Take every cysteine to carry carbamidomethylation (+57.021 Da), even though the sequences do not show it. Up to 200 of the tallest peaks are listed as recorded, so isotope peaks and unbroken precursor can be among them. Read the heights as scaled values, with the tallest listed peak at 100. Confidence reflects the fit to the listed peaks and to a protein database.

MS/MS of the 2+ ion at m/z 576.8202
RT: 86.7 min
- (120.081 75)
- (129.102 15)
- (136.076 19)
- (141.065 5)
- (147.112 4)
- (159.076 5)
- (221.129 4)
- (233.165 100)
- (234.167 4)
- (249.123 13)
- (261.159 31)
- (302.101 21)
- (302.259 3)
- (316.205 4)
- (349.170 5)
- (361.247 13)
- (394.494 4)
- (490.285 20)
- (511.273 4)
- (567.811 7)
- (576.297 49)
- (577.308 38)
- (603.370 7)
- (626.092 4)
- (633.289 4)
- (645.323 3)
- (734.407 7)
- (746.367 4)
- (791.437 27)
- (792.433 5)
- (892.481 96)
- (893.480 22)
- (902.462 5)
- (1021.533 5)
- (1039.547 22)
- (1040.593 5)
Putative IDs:
1) IFTGMIETLK (0.99)
Mods: none; Chemical formula: C53H89N11O15S; Bonds covered: 8 of 9; Species: Liquorilactobacillus hordei
Peak labels: y1 147.112; y3 361.247; y4 490.285; y5 603.370; y6 734.407; y7 791.437; y8 892.481; y9 1039.547; b2 261.159; y1-H2O 129.102; y9-H2O 1021.533; y9-H2O^2 511.273; a2 233.165; parent-H2O^2 567.811; int TG-H2O 141.065; int TG 159.076; int FT-CO 221.129; int FT 249.123; F immonium 120.081; a2 13C 234.167; y7 13C 792.433; y8 13C 893.480

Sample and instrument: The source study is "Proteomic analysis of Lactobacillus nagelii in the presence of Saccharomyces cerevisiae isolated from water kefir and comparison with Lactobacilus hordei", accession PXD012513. Experimental condition: organism: Liquorilactobacillus hordei; strain: TMW 1.1822; material: whole culture cells; treatment: none (single culture); time: 10 hour; medium: water kefir medium. Protease used: trypsin. Instrument and fragmentation method: Q Exactive HF, HCD.